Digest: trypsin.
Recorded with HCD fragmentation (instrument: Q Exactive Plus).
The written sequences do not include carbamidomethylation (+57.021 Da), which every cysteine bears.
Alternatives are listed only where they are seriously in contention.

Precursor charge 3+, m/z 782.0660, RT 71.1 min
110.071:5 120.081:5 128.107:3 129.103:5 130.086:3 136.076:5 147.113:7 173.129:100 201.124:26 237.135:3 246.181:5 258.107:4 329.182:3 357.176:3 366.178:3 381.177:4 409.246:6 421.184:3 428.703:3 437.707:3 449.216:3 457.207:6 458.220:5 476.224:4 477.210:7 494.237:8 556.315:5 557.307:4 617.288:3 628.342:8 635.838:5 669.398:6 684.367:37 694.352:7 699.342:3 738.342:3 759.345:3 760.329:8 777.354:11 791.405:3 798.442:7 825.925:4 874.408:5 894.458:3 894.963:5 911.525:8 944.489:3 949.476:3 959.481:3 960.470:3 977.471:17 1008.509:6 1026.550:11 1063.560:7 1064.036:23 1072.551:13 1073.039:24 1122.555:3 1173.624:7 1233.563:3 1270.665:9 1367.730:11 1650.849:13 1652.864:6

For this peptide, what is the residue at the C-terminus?
Lysine (K).

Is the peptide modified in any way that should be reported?
Negative.

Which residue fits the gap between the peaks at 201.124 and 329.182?
Gap of 128.058 observed, consistent with residue mass 128.059 for glutamine (Q).

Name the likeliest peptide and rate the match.
1. TVQEVHPGEPPFDLELFYVK - 99%

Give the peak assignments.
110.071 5 immonium H
120.081 5 immonium F
128.107 3 ?
129.103 5 y1-H2O
130.086 3 y1-NH3
136.076 5 immonium Y
147.113 7 y1
173.129 100 a2
201.124 26 b2
237.135 3 internal VH
246.181 5 y2
258.107 4 internal QE
329.182 3 b3
357.176 3 internal VQE
366.178 3 internal EVH
381.177 4 internal PGEP
409.246 6 y3
421.184 3 internal HPGE
428.703 3 ?
437.707 3 ?
449.216 3 ?
457.207 6 internal PPFD
458.220 5 b4
476.224 4 ?
477.210 7 ?
494.237 8 internal QEVH
556.315 5 y4
557.307 4 ?
617.288 3 ?
628.342 8 ?
635.838 5 y10++
669.398 6 y5
684.367 37 y11++
694.352 7 b6
699.342 3 ?
738.342 3 ?
759.345 3 ?
760.329 8 ?
777.354 11 ?
791.405 3 b7
798.442 7 y6
825.925 4 y14++
874.408 5 ?
894.458 3 y15++
894.963 5 y15++ 13C
911.525 8 y7
944.489 3 ?
949.476 3 a9
959.481 3 b17-H2O++
960.470 3 ?
977.471 17 b9
1008.509 6 y17++
1026.550 11 y8
1063.560 7 ?
1064.036 23 y18-NH3++
1072.551 13 y18++
1073.039 24 ?
1122.555 3 ?
1173.624 7 y9
1233.563 3 ?
1270.665 9 y10
1367.730 11 y11
1650.849 13 y14
1652.864 6 ?